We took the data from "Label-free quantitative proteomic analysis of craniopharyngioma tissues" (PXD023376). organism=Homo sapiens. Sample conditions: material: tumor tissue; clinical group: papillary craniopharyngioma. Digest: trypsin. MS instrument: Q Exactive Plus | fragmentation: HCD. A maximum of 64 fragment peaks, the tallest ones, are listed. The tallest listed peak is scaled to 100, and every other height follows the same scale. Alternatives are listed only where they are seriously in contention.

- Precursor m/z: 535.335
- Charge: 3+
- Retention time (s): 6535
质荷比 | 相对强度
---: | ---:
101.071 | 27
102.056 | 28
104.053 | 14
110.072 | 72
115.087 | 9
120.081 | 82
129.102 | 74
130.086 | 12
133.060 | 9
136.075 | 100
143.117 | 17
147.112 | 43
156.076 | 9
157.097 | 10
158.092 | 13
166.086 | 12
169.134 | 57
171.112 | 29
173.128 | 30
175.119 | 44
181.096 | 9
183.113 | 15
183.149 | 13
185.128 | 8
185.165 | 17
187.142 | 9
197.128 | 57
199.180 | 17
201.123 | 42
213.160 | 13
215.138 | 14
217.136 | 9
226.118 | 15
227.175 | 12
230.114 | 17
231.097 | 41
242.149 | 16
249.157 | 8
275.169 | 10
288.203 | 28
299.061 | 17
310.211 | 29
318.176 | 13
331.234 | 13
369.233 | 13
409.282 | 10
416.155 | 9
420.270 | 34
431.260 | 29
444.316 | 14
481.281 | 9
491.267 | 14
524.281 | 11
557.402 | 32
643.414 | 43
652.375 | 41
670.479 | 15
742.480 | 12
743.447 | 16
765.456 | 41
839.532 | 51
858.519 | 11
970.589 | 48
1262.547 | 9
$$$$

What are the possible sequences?
KPQLQGIPVLVLGNK
Reliability: firm

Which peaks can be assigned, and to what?
101.071 = Q immonium | 129.102 = y1-H2O | 130.086 = y1-NH3 | 147.112 = y1 | 318.176 = y3 | 420.270 = y8^2+ | 431.260 = y4 | 643.414 = y6 | 652.375 = b6 | 742.480 = y7 | 765.456 = b7 | 839.532 = y8

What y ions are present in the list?
y1, y3, y4, y6, y7 and y8.

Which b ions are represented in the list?
b6 and b7.

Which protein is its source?
ADP-ribosylation factor-like protein 8A (ARL8A, Q96BM9), residues 117 to 131; the same sequence is also encoded elsewhere (other genes: 1).

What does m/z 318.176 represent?
Peak at m/z 318.176, assigned y3: the last 3 residues (GNK), charge 1+.